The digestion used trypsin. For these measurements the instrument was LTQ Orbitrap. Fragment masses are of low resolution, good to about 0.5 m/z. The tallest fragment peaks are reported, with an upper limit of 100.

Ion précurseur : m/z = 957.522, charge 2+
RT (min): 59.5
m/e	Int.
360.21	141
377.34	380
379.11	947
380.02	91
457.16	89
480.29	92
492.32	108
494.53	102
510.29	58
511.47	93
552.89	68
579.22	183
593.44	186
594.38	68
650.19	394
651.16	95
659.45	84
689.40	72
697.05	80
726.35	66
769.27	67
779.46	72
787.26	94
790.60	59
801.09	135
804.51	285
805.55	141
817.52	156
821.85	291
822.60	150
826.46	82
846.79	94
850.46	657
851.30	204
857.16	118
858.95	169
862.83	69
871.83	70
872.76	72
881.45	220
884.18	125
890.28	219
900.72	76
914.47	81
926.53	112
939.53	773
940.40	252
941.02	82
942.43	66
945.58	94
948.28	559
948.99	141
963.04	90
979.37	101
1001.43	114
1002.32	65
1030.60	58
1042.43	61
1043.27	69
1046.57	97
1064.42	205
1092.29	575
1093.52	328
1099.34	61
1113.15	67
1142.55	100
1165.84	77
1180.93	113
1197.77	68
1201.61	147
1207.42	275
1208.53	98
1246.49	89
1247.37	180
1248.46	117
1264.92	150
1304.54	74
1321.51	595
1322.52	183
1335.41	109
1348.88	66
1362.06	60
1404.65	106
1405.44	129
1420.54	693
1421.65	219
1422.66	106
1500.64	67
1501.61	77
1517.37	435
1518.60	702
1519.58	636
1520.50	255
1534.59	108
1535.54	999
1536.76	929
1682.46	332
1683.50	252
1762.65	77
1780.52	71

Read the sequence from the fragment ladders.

Converting the precursor at m/z 957.522 (2+) to neutral mass gives 1913.029 Da.

y ions in order from the C-terminus, measured from water plus a proton (19.018):
y ion 379.11: +360.09 = a gap (residues unknown)
y ion 492.32: +113.21 = L/I
y ion 579.22: +86.90 = S
y ion 650.19: +70.97 = A
y ion 779.46: +129.27 = E
y ion 850.46: +71.00 = A
y ion 979.37: +128.91 = E
y ion 1092.29: +112.92 = L/I
y ion 1207.42: +115.13 = D
y ion 1321.51: +114.09 = N
y ion 1420.54: +99.03 = V
y ion 1519.58: +99.04 = V
y ion 1682.46: +162.88 = Y
Beyond the last y ion, up to the whole peptide (MH+): 231.58 = a gap (residues unknown)

b-ion ladder, read starting at the N-terminus, from a single proton (1.007):
b ion 593.44: +592.43 = a gap (residues unknown)
b ion 1064.42: +470.98 = a gap (residues unknown)
b ion 1335.41: +270.99 = a gap that fits D + R (order open)
b ion 1535.54: +200.13 = a gap that fits A + E, or L/I + S, or T + V (order open)
From the last b ion to the whole peptide (MH+ - H2O): 360.49 = a gap (residues unknown)

So far the sequence reads <231.58>YVVNDLEAEASL<360.09>, with masses in place of the unread parts. Read L as L or I.

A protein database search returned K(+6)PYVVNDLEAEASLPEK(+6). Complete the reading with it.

The gap of 231.58 is K(+6)P, calculated 231.168.
The gap of 360.09 is PEK(+6), calculated 360.210.
Total: 1913.018 Da calculated, 1913.029 Da from the precursor.

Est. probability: 0.99
Labelled peaks:
1535.54 b14
379.11 y3
1518.60 b14-17
1420.54 y13
850.46 y8
1519.58 y14
1321.51 y12
1092.29 y10
948.28 precursor-18^2
650.19 y6
1682.46 y15
1207.42 y11
1520.50 y14 M+1
1683.50 y15 M+1
881.45 b16^2 or y16-18^2
890.28 y16^2
1421.65 y13 M+1
1064.42 b9
851.30 y8 M+1
593.44 b5
1322.52 y12 M+1
579.22 y5
1247.37 b11-17
1405.44 b13-17
1248.46 b11-17 M+1
1335.41 b12
492.32 y4
1404.65 b13-18
979.37 y9
1208.53 y11 M+1
651.16 y6 M+1
380.02 y3 M+1
1246.49 b11-18
1501.61 y14-18
1762.65 y16-17
1304.54 y12-17
689.40 b6-18
779.46 y7
594.38 b5 M+1